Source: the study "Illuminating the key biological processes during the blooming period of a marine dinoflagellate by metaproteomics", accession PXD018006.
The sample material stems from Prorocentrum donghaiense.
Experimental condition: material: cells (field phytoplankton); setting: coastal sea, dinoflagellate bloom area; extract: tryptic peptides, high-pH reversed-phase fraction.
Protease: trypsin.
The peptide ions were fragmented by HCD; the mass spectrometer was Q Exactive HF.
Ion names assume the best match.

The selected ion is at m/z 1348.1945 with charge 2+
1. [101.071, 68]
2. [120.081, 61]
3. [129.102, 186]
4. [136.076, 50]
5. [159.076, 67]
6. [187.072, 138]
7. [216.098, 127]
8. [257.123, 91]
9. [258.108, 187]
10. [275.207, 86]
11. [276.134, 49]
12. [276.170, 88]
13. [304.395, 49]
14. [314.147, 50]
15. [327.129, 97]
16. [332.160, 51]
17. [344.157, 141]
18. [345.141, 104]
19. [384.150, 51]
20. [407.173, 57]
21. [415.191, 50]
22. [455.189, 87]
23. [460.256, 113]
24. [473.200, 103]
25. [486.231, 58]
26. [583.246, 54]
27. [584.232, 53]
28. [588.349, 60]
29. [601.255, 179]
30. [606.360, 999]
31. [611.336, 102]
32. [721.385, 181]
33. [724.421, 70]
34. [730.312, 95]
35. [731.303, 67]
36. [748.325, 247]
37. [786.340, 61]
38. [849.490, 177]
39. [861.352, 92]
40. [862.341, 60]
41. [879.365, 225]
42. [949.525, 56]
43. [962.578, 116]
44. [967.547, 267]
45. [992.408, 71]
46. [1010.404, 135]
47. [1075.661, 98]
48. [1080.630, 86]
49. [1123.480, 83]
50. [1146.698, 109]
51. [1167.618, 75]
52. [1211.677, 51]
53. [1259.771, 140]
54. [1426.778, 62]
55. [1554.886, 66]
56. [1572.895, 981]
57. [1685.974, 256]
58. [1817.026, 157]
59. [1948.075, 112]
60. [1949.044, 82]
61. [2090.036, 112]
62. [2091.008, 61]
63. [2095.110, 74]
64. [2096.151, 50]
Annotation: 275.207 = y2 +KK | 606.360 = y5 +PSF | 721.385 = y6 +D | 849.490 = y7 +K | 962.578 = y8 +L | 1075.661 = y9 +L | 1146.698 = y10 +A | 1259.771 = y11 +I | 1572.895 = y14 +PTD | 1685.974 = y15 +L | 1817.026 = y16 +M | 1948.075 = y17 +M | 2095.110 = y18 +F | 187.072 = b2 +DA | 258.108 = b3 +A | 345.141 = b4 +S | 473.200 = b5 +Q | 601.255 = b6 +Q | 748.325 = b7 +F | 879.365 = b8 +M | 1010.404 = b9 +M | 1123.480 = b10 +L | 2090.036 = b19 | 129.102 = y1-18 | 588.349 = y5-18 | 1554.886 = y14-18 | 1167.618 = y20-17(2+) | 327.129 = b4-18 | 455.189 = b5-18 | 583.246 = b6-18 | 584.232 = b6-17 | 730.312 = b7-18 | 731.303 = b7-17 | 861.352 = b8-18 | 862.341 = b8-17 | 992.408 = b9-18 | 159.076 = a2 | 216.098 = internal SQ | 257.123 = internal QQ | 276.134 = internal QF | 276.170 = internal FK | 314.147 = internal PSF-18 | 332.160 = internal PSF | 344.157 = internal SQQ | 407.173 = internal QFM | 415.191 = internal ASQQ | 460.256 = internal PSFK | 611.336 = internal PTDIAL | 101.071 = immonium Q | 120.081 = immonium F
Interpretation: DAASQQFMMLPTDIALLKDPSFKK
Match probability: 0.99
Alternative assignments: none
Mass error: -0.6 ppm; Bonds covered: 17 of 23; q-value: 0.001; Protein: Cytochrome c peroxidase, mitochondrial (PCOR1329_LOCUS4487, A0ABN9PN84); Residues: 68-91; Precursor neutral mass: 2694.374 Da; Residues whose order the peaks leave open: D1-A2, P11-D13, P20-F22